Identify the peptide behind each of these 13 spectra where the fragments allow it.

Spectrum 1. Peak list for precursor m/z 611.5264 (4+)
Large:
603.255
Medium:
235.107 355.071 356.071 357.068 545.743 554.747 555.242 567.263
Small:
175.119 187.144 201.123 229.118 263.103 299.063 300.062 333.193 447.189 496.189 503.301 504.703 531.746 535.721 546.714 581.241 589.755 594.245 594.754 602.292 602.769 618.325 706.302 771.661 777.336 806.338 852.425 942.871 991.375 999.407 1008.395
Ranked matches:
* IDFEDVIAEPEGTHSFDGIWK with a calcium ion in place of two protons (+37.947 Da) (unlocalised)	possible
Fragment annotation:
333.193: y2
503.301: y4
618.325: y5
852.425: y7
806.338: y14++
777.336: y20+++
229.118: b2
999.407: b18++
201.123: a2

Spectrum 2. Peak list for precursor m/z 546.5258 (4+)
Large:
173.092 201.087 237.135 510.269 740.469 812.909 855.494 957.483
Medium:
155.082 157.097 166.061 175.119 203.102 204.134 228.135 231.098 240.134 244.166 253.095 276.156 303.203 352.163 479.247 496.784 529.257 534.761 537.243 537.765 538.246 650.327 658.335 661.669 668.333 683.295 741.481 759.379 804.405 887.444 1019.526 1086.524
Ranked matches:
* AETEKPANQKEPTTC[Propionamide]HTVK	unlikely
Fragment annotation:
658.335: y5
759.379: y6
957.483: y8
479.247: y8++
1086.524: y9
812.909: y14++
661.669: y17+++
201.087: b2
534.761: y9-H2O++
173.092: a2
668.333: int. PANQKE

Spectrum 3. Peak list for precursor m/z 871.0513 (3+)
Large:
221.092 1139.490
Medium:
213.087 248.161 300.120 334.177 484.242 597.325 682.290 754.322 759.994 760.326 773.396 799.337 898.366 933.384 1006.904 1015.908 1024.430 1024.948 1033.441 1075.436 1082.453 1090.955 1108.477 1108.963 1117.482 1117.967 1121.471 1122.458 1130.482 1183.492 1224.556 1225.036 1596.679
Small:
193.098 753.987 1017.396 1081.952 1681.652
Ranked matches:
* YGLPDSLAILSEMGEVTDGMMDTK and a calcium ion in place of two protons (+37.947 Da), position not fixed by the fragments	possible
Fragment annotation:
248.161: y2
682.290: y6
898.366: y8
1183.492: y11
1681.652: y15
933.384: y17++
1033.441: y19++
1090.955: y20++
1139.490: y21++
759.994: y21+++
1224.556: y23++
221.092: b2
334.177: b3
1108.477: y10-H2O
1024.430: y19-H2O++
1024.948: y19-NH3++
1081.952: y20-H2O++
1082.453: y20-NH3++
1130.482: y21-H2O++
1596.679: b15-H2O
193.098: a2
213.087: int. PD
300.120: int. PDS
484.242: int. PDSLA
597.325: int. PDSLAI
760.326: y21+++ isotope

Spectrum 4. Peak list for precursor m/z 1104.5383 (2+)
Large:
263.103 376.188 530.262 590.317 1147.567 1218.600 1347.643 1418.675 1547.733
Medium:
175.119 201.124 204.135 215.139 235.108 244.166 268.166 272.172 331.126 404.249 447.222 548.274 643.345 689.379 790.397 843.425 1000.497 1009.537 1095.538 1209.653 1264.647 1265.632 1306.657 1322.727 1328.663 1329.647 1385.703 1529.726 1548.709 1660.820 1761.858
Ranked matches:
* DFIATLEAEAFD[Dehydrated]DVVGETVGK	possible
* DFIATLEAEAFDD[Dehydrated]VVGETVGK	possible
The site of the modification is ambiguous.
Taxon: Homo sapiens
Fragment annotation for the first candidate:
204.135: y2
404.249: y4
590.317: y6
689.379: y7
1000.497: y10
1147.567: y11
1218.600: y12
1347.643: y13
1418.675: y14
1547.733: y15
1660.820: y16
1761.858: y17
263.103: b2
376.188: b3
447.222: b4
548.274: b5
790.397: b7
1329.647: y13-H2O
1529.726: y15-H2O
530.262: b5-H2O
643.345: b6-H2O
843.425: b8-H2O
235.108: a2
1095.538: precursor-H2O++
201.124: int. TV
215.139: int. TL

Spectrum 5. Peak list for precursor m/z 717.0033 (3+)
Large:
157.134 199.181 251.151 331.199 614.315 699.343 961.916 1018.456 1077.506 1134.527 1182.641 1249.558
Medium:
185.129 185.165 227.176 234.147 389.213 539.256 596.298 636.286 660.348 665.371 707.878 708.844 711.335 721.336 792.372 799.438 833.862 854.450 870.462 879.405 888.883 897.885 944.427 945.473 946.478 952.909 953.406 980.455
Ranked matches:
* ILEQEEEEEQAGKPGEPSK plus a sodium ion in place of a proton (+21.982 Da), site not determined	possible
Fragment annotation:
234.147: y2
331.199: y3
614.315: y6
799.438: y8
870.462: y9
961.916: y17++
1018.456: y18++
227.176: b2
888.883: y16-NH3++
952.909: y17-H2O++
953.406: y17-NH3++
596.298: b5-NH3
199.181: a2
711.335: precursor-NH3+++

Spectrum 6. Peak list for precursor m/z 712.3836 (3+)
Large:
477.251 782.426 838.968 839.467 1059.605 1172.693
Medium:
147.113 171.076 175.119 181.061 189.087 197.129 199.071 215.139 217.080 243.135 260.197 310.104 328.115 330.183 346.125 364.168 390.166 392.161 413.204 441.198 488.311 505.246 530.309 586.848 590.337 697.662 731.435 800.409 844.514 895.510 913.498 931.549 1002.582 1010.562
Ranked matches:
* ESEIID[Dehydrated]FFLGASLKDEVLK	probable
Taxon: Homo sapiens; Stretches of unproven order: E1-S2, D6-F8, K14-D15, E16-V17
Fragment annotation:
147.113: y1
260.197: y2
488.311: y4
731.435: y6
844.514: y7
931.549: y8
1002.582: y9
1059.605: y10
530.309: y10++
1172.693: y11
586.848: y11++
782.426: y14++
838.968: y15++
895.510: y16++
217.080: b2
346.125: b3
199.071: b2-H2O
328.115: b3-H2O
441.198: b4-H2O
189.087: a2
215.139: int. EI-CO
243.135: int. EI
392.161: int. D[Dehydrated]FF
505.246: int. ID[Dehydrated]FF
839.467: y15++ isotope

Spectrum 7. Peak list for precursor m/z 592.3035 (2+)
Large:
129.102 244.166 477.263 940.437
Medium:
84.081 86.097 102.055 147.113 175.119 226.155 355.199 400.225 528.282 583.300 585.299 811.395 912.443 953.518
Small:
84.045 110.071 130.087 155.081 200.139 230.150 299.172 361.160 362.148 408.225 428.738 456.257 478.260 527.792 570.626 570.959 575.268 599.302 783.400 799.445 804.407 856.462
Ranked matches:
* RLE[Carbamidomethyl]EPEEPK	unlikely
* [Carbamidomethyl]-RLEEPEEPK	unlikely
The site of the modification is ambiguous.
Fragment annotation for the first candidate:
147.113: y1
244.166: y2
599.302: y5
456.257: b3
585.299: b4
811.395: b6
940.437: b7
129.102: y1-H2O
130.087: y1-NH3
226.155: y2-H2O
355.199: y3-H2O
783.400: a6
912.443: a7
583.300: precursor-H2O++
84.045: immonium E-H2O
84.081: immonium K-NH3
86.097: immonium L/I
102.055: immonium E

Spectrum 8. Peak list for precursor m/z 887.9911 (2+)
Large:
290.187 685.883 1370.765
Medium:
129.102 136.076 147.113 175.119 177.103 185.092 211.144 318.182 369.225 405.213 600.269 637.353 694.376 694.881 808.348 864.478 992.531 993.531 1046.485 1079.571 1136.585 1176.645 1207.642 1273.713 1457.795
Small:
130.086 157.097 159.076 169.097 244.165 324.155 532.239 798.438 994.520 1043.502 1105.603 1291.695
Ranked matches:
* [Carbamidomethyl]-FLSPPALQGYVAWLR	likely
Fragment annotation:
175.119: y1
864.478: y7
992.531: y8
1105.603: y9
1176.645: y10
1273.713: y11
637.353: y11++
1370.765: y12
685.883: y12++
1457.795: y13
318.182: b2
405.213: b3
177.103: a1
290.187: a2
157.097: int. SP-CO
169.097: int. PA
185.092: int. SP
136.076: immonium Y
993.531: y8 isotope

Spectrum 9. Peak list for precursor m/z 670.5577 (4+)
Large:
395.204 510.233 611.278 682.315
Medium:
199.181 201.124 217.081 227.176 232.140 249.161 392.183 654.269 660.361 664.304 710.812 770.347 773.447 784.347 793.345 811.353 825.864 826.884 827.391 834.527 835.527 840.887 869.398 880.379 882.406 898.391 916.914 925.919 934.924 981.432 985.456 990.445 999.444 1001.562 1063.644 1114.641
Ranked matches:
* LSEEEILENPDLFLTSEATDYGR with a potassium ion in place of a proton (+37.956 Da) (unlocalised)	possible
Fragment annotation:
232.140: y2
395.204: y3
510.233: y4
611.278: y5
682.315: y6
811.353: y7
898.391: y8
999.444: y9
201.124: b2
664.304: y6-H2O
793.345: y7-H2O
880.379: y8-H2O
840.887: y15-H2O++
199.181: int. IL-CO
217.081: int. SE
227.176: int. IL

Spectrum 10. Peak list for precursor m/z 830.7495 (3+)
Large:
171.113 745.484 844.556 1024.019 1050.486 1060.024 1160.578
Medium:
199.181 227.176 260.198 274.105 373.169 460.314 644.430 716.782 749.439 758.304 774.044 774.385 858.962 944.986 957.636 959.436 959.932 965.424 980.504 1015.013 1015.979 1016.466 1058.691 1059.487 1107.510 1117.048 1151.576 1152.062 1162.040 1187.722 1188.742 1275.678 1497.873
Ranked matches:
* AVSDASAGDYGSAIETLVTAISLIK, carrying a potassium ion in place of a proton (+37.956 Da) at an undetermined site	probable
Taxon: Homo sapiens
Fragment annotation:
260.198: y2
460.314: y4
644.430: y6
745.484: y7
844.556: y8
957.636: y9
1058.691: y10
1187.722: y11
944.986: y18++
980.504: y19++
1024.019: y20++
1117.048: y22++
1160.578: y23++
774.044: y23+++
171.113: b2
373.169: b4
1497.873: y15-H2O
749.439: y15-H2O++
1015.013: y20-H2O++
1151.576: y23-H2O++
1152.062: y23-NH3++
199.181: int. LI-CO
227.176: int. LI
274.105: int. SDA
774.385: y23+++ isotope

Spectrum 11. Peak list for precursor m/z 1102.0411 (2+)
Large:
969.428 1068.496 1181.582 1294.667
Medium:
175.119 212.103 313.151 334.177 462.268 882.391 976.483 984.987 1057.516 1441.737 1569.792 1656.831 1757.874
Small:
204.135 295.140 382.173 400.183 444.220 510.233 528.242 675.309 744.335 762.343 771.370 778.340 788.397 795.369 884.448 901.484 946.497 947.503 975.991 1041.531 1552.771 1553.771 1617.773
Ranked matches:
* FSPNTSQFLLVSSW[Dioxidation]DTSVR	probable
Taxon: Homo sapiens; Stretches of unproven order: F1-S2, P3-N4, W14-D15, T16-V18
Fragment annotation:
175.119: y1
462.268: y4
795.369: y6
882.391: y7
969.428: y8
1068.496: y9
1181.582: y10
1294.667: y11
1441.737: y12
1569.792: y13
1656.831: y14
1757.874: y15
984.987: y17++
762.343: b7
778.340: y6-NH3
1552.771: y13-NH3
975.991: y17-H2O++
976.483: y17-NH3++
744.335: b7-H2O
212.103: int. PN
295.140: int. PNT-H2O
313.151: int. PNT
400.183: int. SPNT
528.242: int. PNTSQ
675.309: int. PNTSQF
1553.771: y13-NH3 isotope

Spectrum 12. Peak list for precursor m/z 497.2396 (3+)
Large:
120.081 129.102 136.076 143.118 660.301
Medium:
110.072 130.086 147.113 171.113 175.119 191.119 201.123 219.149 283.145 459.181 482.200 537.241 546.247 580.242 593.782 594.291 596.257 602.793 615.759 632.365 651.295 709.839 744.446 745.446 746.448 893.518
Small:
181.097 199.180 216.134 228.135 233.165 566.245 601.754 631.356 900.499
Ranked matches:
* AVDIPHMDIEALK plus a calcium ion in place of two protons (+37.947 Da), site not determined	probable
Taxon: Homo sapiens
Fragment annotation:
147.113: y1
546.247: y9++
602.793: y10++
660.301: y11++
709.839: y12++
171.113: b2
459.181: b8++
580.242: b10++
615.759: b11++
129.102: y1-H2O
130.086: y1-NH3
537.241: y9-H2O++
593.782: y10-H2O++
651.295: y11-H2O++
143.118: a2
110.072: immonium H

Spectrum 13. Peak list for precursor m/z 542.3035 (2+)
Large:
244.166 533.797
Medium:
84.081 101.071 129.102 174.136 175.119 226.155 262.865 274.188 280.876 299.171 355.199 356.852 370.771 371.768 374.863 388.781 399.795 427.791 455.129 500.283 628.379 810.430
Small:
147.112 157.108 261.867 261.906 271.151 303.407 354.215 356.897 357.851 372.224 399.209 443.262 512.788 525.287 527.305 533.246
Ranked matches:
* RNQKPE[Carbamidomethyl]VR	unlikely
* RNQK[Carbamidomethyl]PEVR	unlikely
The site of the modification is ambiguous.
Fragment annotation for the first candidate:
175.119: y1
274.188: y2
271.151: b2
399.209: b3
527.305: b4
810.430: b6
157.108: y1-H2O
533.797: precursor-NH3++
354.215: int. QKP
84.081: immonium K-NH3
101.071: immonium Q

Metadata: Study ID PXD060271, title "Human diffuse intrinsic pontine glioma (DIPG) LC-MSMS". The biological material was derived from Homo sapiens. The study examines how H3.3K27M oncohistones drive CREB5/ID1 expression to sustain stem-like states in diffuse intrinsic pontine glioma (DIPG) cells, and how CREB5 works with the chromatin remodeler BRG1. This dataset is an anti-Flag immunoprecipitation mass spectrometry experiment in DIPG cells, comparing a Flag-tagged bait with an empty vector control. Proteolytic enzyme: trypsin. Note that the data were acquired on Q Exactive HF with HCD fragmentation.